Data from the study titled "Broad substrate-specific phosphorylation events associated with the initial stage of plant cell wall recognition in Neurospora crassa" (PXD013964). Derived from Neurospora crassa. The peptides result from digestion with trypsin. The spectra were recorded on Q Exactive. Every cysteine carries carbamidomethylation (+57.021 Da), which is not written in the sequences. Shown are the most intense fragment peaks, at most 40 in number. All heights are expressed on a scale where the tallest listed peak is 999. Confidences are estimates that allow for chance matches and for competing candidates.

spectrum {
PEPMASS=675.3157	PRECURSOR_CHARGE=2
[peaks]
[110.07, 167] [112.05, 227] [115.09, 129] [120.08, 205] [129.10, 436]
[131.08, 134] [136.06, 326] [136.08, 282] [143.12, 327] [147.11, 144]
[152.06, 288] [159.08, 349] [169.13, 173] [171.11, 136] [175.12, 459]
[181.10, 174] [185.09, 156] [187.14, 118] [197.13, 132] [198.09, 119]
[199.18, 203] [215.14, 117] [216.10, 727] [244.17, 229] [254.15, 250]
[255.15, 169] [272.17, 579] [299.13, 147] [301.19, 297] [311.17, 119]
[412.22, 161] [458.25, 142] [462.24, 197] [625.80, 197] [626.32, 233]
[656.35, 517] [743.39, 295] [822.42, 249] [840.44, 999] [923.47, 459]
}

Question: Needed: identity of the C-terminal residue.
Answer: R, arginine.

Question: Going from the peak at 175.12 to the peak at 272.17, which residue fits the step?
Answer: Observed 97.05, residue mass 97.05, matched to proline (P).

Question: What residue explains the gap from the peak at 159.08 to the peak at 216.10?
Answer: The peaks are 57.02 apart, matching glycine (G) with residue mass 57.02.

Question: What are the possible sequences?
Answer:
  TGGIT(ph)PSPTWPR 99%

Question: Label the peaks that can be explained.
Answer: 131.08 (a2+), 143.12 (int GI-CO), 159.08 (b2+), 171.11 (int GI), 175.12 (y1+), 185.09 (int PS), 198.09 (b3-H2O+), 216.10 (b3+), 255.15 (y2-NH3+), 272.17 (y2+), 311.17 (b4-H2O+), 412.22 (b5-H3PO4+), 458.25 (y3+), 462.24 (y8-H3PO4++), 656.35 (y5+), 743.39 (y6+), 822.42 (y7-H2O+), 840.44 (y7+), 923.47 (y8-H3PO4+)

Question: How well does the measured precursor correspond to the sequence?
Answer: The mass error is -0.6 ppm, as the calculated m/z is 675.3161.